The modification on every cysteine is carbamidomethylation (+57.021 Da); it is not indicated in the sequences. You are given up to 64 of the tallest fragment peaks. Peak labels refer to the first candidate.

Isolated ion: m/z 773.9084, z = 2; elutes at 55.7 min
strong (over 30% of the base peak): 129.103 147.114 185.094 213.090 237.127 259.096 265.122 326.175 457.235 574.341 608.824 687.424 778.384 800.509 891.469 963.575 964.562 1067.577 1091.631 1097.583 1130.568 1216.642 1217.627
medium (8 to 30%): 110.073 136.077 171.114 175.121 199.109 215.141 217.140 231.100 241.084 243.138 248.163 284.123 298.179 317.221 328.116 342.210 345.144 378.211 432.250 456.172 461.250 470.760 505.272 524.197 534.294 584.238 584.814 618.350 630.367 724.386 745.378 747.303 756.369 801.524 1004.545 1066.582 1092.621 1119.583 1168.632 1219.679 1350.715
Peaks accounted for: 175.12 -> y1 +R; 461.25 -> y4 +NTA; 574.34 -> y5 +L; 687.42 -> y6 +I; 800.51 -> y7 +L; 963.58 -> y8 +Y; 1091.63 -> y9 +Q; 1219.68 -> y10 +Q; 213.09 -> b2 +DP; 328.12 -> b3 +D; 456.17 -> b4 +Q; 584.24 -> b5 +Q; 747.30 -> b6 +Y; 185.09 -> a2; 136.08 -> immonium Y
Candidate: DPDQQYLILNTAR (0.99)
Modifications: none
Precursor mass error: +15.2 ppm

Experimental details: The sample was taken from Homo sapiens. Sample conditions: strain: HK-2; material: cells; treatment: sodium oxalate. The digest was prepared with trypsin. Instrument: Q Exactive; fragmentation: HCD.